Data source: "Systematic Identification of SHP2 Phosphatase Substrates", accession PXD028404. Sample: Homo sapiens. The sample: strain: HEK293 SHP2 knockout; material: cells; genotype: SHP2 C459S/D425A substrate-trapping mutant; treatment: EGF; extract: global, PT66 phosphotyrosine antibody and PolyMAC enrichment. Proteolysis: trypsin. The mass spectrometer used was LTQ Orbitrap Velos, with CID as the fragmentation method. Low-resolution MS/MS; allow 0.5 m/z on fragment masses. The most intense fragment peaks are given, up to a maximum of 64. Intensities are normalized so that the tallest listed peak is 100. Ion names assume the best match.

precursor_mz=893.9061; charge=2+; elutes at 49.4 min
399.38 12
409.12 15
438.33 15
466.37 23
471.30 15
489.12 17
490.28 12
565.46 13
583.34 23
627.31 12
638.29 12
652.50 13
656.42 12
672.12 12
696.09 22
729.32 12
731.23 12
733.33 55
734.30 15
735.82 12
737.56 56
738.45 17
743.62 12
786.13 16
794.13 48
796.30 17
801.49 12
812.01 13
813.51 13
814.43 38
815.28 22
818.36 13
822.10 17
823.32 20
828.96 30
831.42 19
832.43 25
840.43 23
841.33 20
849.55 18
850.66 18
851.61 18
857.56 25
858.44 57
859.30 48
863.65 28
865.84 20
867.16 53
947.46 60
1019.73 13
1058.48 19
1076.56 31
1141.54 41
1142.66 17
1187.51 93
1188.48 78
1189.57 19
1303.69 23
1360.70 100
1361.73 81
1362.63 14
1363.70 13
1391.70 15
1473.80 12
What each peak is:
  399.38 a4
  466.37 b5-H2O
  471.30 y3-H2O
  489.12 y3
  565.46 b6-H2O
  583.34 b6
  652.50 y10^2
  733.33 y5
  734.30 y5+i
  737.56 y12^2
  794.13 y13^2
  832.43 y6
  840.43 b8
  947.46 y7
  1058.48 y8-H2O
  1076.56 y8
  1303.69 y10
  1360.70 y11
  1361.73 y11+i
  1473.80 y12
Suggested sequence: EALLGVQEDVDEY[Phospho]VK
Certainty: 99%
Modifications: phosphorylation on Y13 | Error: -5.4 ppm | Matched intensity: 40% | Backbone bonds with an ion: 10 of 14 | Source protein: Reticulocalbin-2 (RCN2, Q14257) | Precursor neutral mass: 1785.798 Da